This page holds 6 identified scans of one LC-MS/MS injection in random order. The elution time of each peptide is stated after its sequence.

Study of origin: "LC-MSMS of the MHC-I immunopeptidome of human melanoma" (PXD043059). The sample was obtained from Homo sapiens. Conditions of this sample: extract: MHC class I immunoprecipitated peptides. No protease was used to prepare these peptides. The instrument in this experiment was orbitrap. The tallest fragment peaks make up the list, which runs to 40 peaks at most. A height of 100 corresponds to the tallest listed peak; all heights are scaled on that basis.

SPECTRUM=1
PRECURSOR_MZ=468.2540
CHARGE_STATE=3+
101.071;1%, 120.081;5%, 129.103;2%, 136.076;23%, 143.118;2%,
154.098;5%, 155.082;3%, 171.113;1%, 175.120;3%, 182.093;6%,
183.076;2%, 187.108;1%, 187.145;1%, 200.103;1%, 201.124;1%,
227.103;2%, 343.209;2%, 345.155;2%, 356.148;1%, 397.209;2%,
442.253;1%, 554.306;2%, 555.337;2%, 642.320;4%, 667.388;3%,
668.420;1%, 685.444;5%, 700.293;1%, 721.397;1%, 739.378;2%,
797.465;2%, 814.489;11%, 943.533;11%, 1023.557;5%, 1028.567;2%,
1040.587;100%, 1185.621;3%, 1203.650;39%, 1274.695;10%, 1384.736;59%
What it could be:
  QAYPEELIRQR, probability 99%
Peaks accounted for: y8 at 1040.587; y9 at 1203.650; immonium Y at 136.076; y6 at 814.489; y7 at 943.533; y10 at 1274.695; b2-H2O at 182.093; y8-NH3 at 1023.557; y5 at 685.444; y1 at 175.120; y9-H2O at 1185.621; b3-H2O at 345.155; y4-NH3 at 555.337; internal PE at 227.103; y6-NH3 at 797.465; b2-NH3 at 183.076; b2 at 200.103; a1 at 101.071; y3-NH3 at 442.253; y5-NH3 at 668.420; internal PEE at 356.148; b6-H2O at 700.293
Elution time: 50.9 minutes

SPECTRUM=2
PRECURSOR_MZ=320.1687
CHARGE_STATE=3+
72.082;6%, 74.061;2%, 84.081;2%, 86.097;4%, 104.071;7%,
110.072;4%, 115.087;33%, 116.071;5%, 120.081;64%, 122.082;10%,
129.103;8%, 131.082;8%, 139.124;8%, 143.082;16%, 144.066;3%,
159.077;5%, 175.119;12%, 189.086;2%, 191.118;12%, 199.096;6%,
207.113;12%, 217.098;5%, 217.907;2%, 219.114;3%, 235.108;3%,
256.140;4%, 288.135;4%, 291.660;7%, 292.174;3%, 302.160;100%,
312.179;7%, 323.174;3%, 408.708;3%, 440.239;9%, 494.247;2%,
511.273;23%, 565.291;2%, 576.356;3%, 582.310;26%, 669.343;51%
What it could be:
  AAFSAAQHR, probability 99%
Peaks accounted for: immonium F at 120.081; y6 at 669.343; a2 at 115.087; y5 at 582.310; y4 at 511.273; b2 at 143.082; internal AF-CO at 191.118; y1 at 175.119; internal FS-CO at 207.113; y3 at 440.239; internal SA-CO at 131.082; y5²⁺ at 291.660; y2 at 312.179; internal FS-H2O at 217.098; internal SA at 159.077; y4²⁺ at 256.140; immonium H at 110.072; internal FS at 235.108; internal AF at 219.114; y7²⁺ at 408.708; y4-NH3 at 494.247; y5-NH3 at 565.291
Elution time: 21.7 minutes

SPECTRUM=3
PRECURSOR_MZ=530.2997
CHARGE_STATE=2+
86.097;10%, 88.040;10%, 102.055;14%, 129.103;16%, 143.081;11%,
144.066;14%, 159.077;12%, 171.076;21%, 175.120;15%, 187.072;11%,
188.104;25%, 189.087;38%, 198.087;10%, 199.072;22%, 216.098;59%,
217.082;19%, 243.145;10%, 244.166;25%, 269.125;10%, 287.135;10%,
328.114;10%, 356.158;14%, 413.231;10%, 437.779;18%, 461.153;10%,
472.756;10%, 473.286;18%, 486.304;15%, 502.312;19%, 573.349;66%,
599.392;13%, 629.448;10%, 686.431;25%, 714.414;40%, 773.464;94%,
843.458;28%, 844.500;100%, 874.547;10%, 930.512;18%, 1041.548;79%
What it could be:
  NTASIAQARK, probability 99%
Peaks accounted for: y8 at 844.500; y7 at 773.464; y5 at 573.349; b2 at 216.098; a2 at 188.104; y6 at 686.431; b2-NH3 at 199.072; y4 at 502.312; y1-H2O at 129.103; b4-H2O at 356.158; internal AS at 159.077; b3-H2O at 269.125; b2-H2O at 198.087; b3 at 287.135; immonium L/I at 86.097
Likely interfering peptide: DTEDINKPK, 2+, precursor 530.27. Ions: b2 at 217.082; y2 at 244.166; b4 at 461.153; y4 at 486.304; y5 at 599.392; y6 at 714.414; y7 at 843.458
Elution time: 18.9 minutes

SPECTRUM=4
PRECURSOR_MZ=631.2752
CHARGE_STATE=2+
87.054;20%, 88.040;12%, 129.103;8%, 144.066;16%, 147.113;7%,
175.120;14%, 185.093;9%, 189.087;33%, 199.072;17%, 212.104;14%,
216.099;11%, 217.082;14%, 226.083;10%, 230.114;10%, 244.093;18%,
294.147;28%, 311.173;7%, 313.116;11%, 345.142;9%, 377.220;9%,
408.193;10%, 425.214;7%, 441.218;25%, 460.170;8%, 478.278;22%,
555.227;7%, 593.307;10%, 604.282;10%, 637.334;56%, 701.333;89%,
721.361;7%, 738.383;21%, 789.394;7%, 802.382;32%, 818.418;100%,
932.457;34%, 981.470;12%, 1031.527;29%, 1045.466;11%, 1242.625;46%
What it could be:
  DTNETPYFM(+15.99)K, probability 99%
Peaks accounted for: y5 at 701.333; y5-CH4SO at 637.334; a2 at 189.087; y6 at 802.382; y2 at 294.147; y3 at 441.218; y6-CH4SO at 738.383; immonium N at 87.054; b2-H2O at 199.072; b2 at 217.082; a1 at 88.040; y8-CH4SO at 981.470; b3-H2O at 313.116; y8 at 1045.466; internal PYF at 408.193; y4 at 604.282; y3-CH4SO at 377.220; internal TNE at 345.142; b4 at 460.170; y1-H2O at 129.103; y1 at 147.113; internal PYFM(+15.99) at 555.227
Elution time: 45.9 minutes

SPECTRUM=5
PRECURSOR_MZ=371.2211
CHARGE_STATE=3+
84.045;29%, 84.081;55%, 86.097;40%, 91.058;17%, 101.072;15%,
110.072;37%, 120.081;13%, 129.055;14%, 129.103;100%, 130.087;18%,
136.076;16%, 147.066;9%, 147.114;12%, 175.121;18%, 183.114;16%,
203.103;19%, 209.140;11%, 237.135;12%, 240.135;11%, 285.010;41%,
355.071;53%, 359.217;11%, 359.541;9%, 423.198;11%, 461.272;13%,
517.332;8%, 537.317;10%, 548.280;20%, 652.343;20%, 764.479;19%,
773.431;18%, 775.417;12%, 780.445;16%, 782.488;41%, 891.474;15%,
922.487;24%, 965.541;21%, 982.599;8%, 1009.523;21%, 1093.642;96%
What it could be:
  ESIHKLKEK, probability 95%
Peaks accounted for: y1-H2O at 129.103; immonium K-NH3 at 84.081; y6 at 782.488; immonium L/I at 86.097; immonium H at 110.072; immonium E-H2O at 84.045; b8 at 965.541; y6-H2O at 764.479; y1-NH3 at 130.087; y1 at 147.114; y8 at 982.599; y4 at 517.332
Elution time: 14.0 minutes

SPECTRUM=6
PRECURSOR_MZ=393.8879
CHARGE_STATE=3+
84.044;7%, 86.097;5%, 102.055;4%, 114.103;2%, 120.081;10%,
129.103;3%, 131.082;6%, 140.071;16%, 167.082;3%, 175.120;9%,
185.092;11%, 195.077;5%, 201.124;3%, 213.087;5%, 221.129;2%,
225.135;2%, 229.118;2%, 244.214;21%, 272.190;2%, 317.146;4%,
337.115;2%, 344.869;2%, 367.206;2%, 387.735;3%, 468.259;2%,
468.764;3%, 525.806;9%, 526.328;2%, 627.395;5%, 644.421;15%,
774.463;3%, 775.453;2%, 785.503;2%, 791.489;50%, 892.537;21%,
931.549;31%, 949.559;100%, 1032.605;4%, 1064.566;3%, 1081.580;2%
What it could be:
  ETGTFTRVLR, probability 99%
Peaks accounted for: y8 at 949.559; y6 at 791.489; y8-H2O at 931.549; y7 at 892.537; y5 at 644.421; immonium F at 120.081; y1 at 175.120; y9²⁺ at 525.806; immonium E-H2O at 84.044; y5-NH3 at 627.395; immonium L/I at 86.097; b2-H2O at 213.087; y9-H2O at 1032.605; a1 at 102.055; y6-NH3²⁺ at 387.735; y6-NH3 at 774.463; y4²⁺ at 272.190
Elution time: 46.9 minutes